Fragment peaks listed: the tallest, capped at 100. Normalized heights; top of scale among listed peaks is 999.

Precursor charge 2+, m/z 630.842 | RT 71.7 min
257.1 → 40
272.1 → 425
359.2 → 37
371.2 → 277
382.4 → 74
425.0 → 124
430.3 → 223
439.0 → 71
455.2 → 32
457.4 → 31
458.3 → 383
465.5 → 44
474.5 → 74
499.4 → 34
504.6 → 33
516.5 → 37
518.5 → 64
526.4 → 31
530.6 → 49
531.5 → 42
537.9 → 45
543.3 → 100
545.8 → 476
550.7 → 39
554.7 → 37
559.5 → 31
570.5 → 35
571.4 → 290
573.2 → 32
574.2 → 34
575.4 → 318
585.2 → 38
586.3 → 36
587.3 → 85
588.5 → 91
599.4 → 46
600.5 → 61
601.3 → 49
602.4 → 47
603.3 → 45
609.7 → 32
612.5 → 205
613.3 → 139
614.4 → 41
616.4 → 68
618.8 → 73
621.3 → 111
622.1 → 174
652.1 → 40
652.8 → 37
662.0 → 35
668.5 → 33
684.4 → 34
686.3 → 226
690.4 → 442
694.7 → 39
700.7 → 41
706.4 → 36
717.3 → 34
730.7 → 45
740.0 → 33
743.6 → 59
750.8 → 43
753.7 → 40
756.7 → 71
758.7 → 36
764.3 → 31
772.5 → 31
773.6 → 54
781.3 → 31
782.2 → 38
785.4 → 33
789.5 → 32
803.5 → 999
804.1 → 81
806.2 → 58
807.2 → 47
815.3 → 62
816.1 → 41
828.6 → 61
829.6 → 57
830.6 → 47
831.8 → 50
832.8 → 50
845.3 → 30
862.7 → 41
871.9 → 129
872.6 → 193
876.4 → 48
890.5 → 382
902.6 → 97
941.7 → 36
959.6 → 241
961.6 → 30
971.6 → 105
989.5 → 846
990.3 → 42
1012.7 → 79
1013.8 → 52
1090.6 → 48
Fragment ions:
- y2+, 272.1
- y3+, 371.2
- y5+, 575.4
- y6+, 690.4
- y7+, 803.5
- y8+, 902.6
- y9+, 959.6
- y10+, 1090.6
- y10++, 545.8
- b4+, 359.2
- b5+, 458.3
- b6+, 571.4
- b7+, 686.3
- b9+, 890.5
- b10+, 989.5
- b9-H2O+, 872.6
- b10-H2O+, 971.6
- a5+, 430.3
- precursor-H2O++, 622.1
- b10+ 13C, 990.3
Proposed sequence: GIMGVIDGFVPR
Reliability: 99%
Alternatives: none close
Elemental formula: C57H93N15O15S
Share of listed intensity explained: 60%
Bond coverage: 8 of 11

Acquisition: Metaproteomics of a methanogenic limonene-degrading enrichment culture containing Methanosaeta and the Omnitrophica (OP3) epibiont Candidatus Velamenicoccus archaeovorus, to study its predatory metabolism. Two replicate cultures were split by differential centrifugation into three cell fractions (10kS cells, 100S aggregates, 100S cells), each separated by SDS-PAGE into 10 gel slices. Recorded for this sample: run type: fraction series; organism: Methanosaeta and Candidatus Velamenicoccus archaeovorus (enrichment culture); material: cells; medium: methanogenic medium with limonene as carbon source; fraction: gel slice 10. The peptides come from proteins digested with trypsin. Tandem mass spectra were obtained on LTQ Orbitrap Velos by means of CID fragmentation. The fragment scans are low resolution (about ±0.5 m/z).